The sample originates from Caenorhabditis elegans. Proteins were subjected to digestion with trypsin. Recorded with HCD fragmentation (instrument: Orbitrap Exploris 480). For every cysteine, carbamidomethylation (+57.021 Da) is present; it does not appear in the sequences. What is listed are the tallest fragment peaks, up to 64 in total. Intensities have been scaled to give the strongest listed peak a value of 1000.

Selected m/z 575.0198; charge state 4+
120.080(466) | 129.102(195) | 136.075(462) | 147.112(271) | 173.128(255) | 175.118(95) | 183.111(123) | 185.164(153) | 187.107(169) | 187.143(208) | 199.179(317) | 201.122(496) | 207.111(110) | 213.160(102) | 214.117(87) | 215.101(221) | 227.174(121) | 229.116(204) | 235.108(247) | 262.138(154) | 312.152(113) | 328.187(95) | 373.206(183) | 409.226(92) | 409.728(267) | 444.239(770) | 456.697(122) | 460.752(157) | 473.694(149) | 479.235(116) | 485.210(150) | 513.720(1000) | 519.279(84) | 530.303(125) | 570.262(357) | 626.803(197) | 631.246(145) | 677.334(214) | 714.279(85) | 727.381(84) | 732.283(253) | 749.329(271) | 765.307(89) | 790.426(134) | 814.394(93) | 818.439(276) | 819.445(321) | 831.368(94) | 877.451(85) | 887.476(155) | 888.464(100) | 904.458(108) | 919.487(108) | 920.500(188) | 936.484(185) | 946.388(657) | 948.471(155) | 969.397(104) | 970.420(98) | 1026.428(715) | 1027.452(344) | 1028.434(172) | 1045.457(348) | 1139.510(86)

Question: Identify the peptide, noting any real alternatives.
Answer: SQDHYTVDVLIGGYDDKEDK
Estimated confidence: confident

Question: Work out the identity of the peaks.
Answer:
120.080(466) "unknown" | 129.102(195) "y1-H2O" | 136.075(462) "immonium Y" | 147.112(271) "y1" | 173.128(255) "TV-CO internal" | 175.118(95) "unknown" | 183.111(123) "TV-H2O internal" | 185.164(153) "VL-CO internal" | 187.107(169) "VD-CO internal" | 187.143(208) "unknown" | 199.179(317) "LI-CO internal" | 201.122(496) "TV internal" | 207.111(110) "unknown" | 213.160(102) "VL internal" | 214.117(87) "unknown" | 215.101(221) "VD internal" | 227.174(121) "LI internal" | 229.116(204) "unknown" | 235.108(247) "unknown" | 262.138(154) "y2" | 312.152(113) "unknown" | 328.187(95) "DVL internal" | 373.206(183) "unknown" | 409.226(92) "unknown" | 409.728(267) "unknown" | 444.239(770) "unknown" | 456.697(122) "y7^2" | 460.752(157) "unknown" | 473.694(149) "b8^2" | 479.235(116) "unknown" | 485.210(150) "y8^2" | 513.720(1000) "y9^2" | 519.279(84) "y4" | 530.303(125) "unknown" | 570.262(357) "y10^2" | 626.803(197) "y11^2" | 631.246(145) "b5" | 677.334(214) "unknown" | 714.279(85) "b6-H2O" | 727.381(84) "unknown" | 732.283(253) "b6" | 749.329(271) "y6" | 765.307(89) "unknown" | 790.426(134) "unknown" | 814.394(93) "unknown" | 818.439(276) "unknown" | 819.445(321) "unknown" | 831.368(94) "b7" | 877.451(85) "unknown" | 887.476(155) "unknown" | 888.464(100) "unknown" | 904.458(108) "unknown" | 919.487(108) "unknown" | 920.500(188) "unknown" | 936.484(185) "unknown" | 946.388(657) "b8" | 948.471(155) "unknown" | 969.397(104) "y8" | 970.420(98) "unknown" | 1026.428(715) "y9" | 1027.452(344) "b9-H2O" | 1028.434(172) "b9-NH3" | 1045.457(348) "b9" | 1139.510(86) "y10"

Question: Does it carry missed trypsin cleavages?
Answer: 1 (after K17).